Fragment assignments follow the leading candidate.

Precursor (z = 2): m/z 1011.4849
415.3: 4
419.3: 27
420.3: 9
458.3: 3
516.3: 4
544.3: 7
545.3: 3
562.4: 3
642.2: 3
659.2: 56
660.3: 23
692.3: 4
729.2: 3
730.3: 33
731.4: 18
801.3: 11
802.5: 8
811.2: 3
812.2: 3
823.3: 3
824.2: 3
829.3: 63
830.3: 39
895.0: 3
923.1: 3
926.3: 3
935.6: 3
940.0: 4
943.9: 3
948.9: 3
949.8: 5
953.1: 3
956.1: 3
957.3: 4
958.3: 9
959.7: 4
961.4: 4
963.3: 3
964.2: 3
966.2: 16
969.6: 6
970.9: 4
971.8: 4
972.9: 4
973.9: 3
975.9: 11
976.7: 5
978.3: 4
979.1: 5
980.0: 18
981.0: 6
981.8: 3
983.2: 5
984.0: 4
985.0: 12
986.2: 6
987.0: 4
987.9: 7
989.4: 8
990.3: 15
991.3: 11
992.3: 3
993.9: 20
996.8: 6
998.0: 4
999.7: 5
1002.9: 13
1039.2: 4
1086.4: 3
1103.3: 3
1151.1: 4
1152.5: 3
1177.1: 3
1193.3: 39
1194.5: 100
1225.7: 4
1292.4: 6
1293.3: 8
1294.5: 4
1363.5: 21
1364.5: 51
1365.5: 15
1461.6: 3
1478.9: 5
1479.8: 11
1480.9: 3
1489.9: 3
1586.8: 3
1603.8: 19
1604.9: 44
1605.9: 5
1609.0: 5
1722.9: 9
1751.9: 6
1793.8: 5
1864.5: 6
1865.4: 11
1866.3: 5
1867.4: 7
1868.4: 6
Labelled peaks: 419.3 y3 +FPR, 692.3 y6 +SAD, 823.3 y7 +M, 983.2 y8 +C(cam), 1193.3 y10 +PL, 1363.5 y12 +AV, 415.3 b2 +(tmt)-AN, 544.3 b3 +E, 659.2 b4 +D, 730.3 b5 +A, 829.3 b6 +V, 926.3 b7 +P, 1603.8 b13, 966.2 y8-NH3, 1461.6 y13-NH3, 642.2 b4-NH3, 811.2 b6-H2O, 1586.8 b13-NH3, 801.3 a6, 420.3 y3 isotope, 545.3 b3 isotope, 660.3 b4 isotope, 731.4 b5 isotope, 830.3 b6 isotope, 984.0 y8 isotope
Putative IDs: {"(tmt)-ANEDAVPLC(cam)MSADFPR": 0.99}
PTMs: a TMT 6/10/11-plex tag on the N-terminus and carbamidomethylation on C9
Calculated monoisotopic mass: 2020.9549 Da
Precursor mass error: +0.2 ppm
Share of listed intensity explained: 41%
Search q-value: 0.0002
From protein: Alpha-ketoglutarate-dependent dioxygenase FTO (FTO, Q9C0B1)
Taxon: Homo sapiens
Neutral mass: 2020.955 Da
Order not fixed by the main ion series: A1-N2, S11-D13, F14-R16

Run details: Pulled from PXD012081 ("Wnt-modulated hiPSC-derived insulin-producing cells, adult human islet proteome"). Taxon: Homo sapiens. The sample: run type: fraction series; material: hiPSC-derived pancreatic endocrine cells and adult pancreatic islets (mixed in TMT pool); extract: basic pH reversed-phase peptide fraction. Proteolysis was carried out with trypsin. Run on Orbitrap Fusion, fragmented with CID. Low-resolution MS/MS; allow 0.5 m/z on fragment masses.